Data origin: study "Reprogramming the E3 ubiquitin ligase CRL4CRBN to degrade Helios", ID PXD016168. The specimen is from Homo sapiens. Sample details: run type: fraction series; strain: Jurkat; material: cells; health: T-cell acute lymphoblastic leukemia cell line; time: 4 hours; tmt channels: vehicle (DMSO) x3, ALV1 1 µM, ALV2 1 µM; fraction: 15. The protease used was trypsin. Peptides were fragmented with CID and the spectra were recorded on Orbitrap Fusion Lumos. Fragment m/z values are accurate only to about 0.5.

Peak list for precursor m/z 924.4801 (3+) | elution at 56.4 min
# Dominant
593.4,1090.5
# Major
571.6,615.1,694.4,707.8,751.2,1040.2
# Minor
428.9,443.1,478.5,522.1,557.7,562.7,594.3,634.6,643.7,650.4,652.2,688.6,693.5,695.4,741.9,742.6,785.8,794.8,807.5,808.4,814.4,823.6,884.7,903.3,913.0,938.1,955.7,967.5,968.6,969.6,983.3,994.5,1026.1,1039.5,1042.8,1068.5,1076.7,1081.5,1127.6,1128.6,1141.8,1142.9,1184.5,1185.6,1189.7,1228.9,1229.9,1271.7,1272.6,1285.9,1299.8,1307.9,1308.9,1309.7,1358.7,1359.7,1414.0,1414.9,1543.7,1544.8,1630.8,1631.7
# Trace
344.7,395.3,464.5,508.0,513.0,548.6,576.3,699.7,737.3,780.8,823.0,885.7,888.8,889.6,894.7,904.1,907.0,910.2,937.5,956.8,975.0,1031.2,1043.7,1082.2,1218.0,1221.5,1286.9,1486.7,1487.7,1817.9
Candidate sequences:
- (+229.16)-TK(+229.16)PVASVSGQSSGC(+57.02)C(+57.02)ITPTGYR (0.99)
Calculated monoisotopic mass: 2770.4148 Da | Intensity explained: 69% | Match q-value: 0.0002 | Protein match: Homeodomain-interacting protein kinase 1 (HIPK1, Q86Z02) | Organism: Homo sapiens | Order taken from the database: T1-K2, P3-V4, P18-T19, G20-R22
Explained peaks: y(3)+ at 395.3, b(5)++ at 478.5, b(6)++ at 522.1, b(7)++ at 571.6, y(5)+ at 593.4, y(5)+ isotope at 594.3, b(8)++ at 615.1, b(9)++ at 643.7, b(2)+ at 688.6, y(6)+ at 694.4, y(6)+ isotope at 695.4, b(10)++ at 707.8, b(11)++ at 751.2, b(12)-H2O++ or b(3)+ at 785.8, b(12)++ at 794.8, y(7)+ at 807.5, b(13)++ at 823.0, b(4)+ at 884.7, b(4)+ isotope at 885.7, b(14)++ at 903.3, b(5)+ at 955.7, b(5)+ isotope at 956.8, y(8)+ at 967.5, y(8)+ isotope at 968.6, b(15)++ at 983.3, b(16)++ at 1039.5, b(6)+ at 1042.8, b(6)+ isotope at 1043.7, b(17)++ at 1090.5, y(9)+ at 1127.6, b(7)+ at 1141.8, b(7)+ isotope at 1142.9, y(10)+ at 1184.5, y(10)+ isotope at 1185.6, b(8)+ at 1228.9, b(8)+ isotope at 1229.9, y(11)+ at 1271.7, y(11)+ isotope at 1272.6, b(9)+ at 1285.9, b(9)+ isotope at 1286.9, y(12)+ at 1358.7, y(12)+ isotope at 1359.7, b(10)+ at 1414.0, b(10)+ isotope at 1414.9, y(13)+ at 1486.7, y(13)+ isotope at 1487.7, y(14)+ at 1543.7, y(14)+ isotope at 1544.8, y(15)+ at 1630.8